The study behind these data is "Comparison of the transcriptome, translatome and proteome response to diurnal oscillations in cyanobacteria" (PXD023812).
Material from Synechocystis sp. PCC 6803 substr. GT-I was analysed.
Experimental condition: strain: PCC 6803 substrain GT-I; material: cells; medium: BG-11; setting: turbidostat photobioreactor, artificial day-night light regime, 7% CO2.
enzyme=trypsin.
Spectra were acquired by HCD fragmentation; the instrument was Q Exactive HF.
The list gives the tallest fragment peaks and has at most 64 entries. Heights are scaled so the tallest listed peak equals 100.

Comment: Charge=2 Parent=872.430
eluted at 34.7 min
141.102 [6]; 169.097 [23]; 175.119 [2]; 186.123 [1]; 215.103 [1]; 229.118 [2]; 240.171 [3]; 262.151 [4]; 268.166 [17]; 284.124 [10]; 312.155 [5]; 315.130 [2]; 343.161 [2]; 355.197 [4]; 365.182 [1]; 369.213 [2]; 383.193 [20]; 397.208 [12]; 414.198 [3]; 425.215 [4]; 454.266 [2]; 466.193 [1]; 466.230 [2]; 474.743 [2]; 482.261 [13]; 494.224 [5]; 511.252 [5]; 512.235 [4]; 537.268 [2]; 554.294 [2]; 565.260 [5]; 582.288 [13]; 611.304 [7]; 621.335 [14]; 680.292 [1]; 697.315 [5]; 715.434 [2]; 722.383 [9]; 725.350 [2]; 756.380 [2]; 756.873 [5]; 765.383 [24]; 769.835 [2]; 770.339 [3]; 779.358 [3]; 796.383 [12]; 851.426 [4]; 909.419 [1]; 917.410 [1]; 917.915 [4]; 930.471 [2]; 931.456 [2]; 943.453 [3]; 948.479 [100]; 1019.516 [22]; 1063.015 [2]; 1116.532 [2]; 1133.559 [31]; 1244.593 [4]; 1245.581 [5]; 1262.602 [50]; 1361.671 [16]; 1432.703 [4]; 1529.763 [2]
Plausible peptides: {"VDPAVENAPETPVYSR": "high"}
Formula: C76H118N20O27 | Calculated monoisotopic mass: 1742.8475 Da | Bond coverage: 13 of 15 | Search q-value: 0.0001 | Source protein: Probable peptidyl-prolyl cis-trans isomerase sll0227 (sll0227, P72704) | Location: 146-161 | Species: Synechocystis sp. | Precursor neutral mass: 1742.845 Da | Order taken from the database: V1-D2, P12-V13
Fragment ions: PA-CO internal (141.102), PA internal (169.097), y1 (175.119), b2 (215.103), VE internal (229.118), y2 (262.151), PAV internal (268.166), DPA internal (284.124), b3 (312.155), ENA internal (315.130), VEN internal (343.161), a4 (355.197), b4-H2O (365.182), b4 (383.193), PAVE internal (397.208), AVEN internal (414.198), y3 (425.215), a5 (454.266), y8-NH3(2+) (466.230), y8(2+) (474.743), b5 (482.261), PAVEN internal (511.252), PAVENA internal (582.288), b6 (611.304), y5 (621.335), y6 (722.383), b7 (725.350), y14-H2O(2+) (756.380), y14-NH3(2+) (756.873), y14(2+) (765.383), b8-NH3 (779.358), b8 (796.383), y7 (851.426), y8-H2O (930.471), y8-NH3 (931.456), y8 (948.479), y9 (1019.516), y10-NH3 (1116.532), y10 (1133.559), y11-H2O (1244.593), y11-NH3 (1245.581), y11 (1262.602), y12 (1361.671), y13 (1432.703), y14 (1529.763)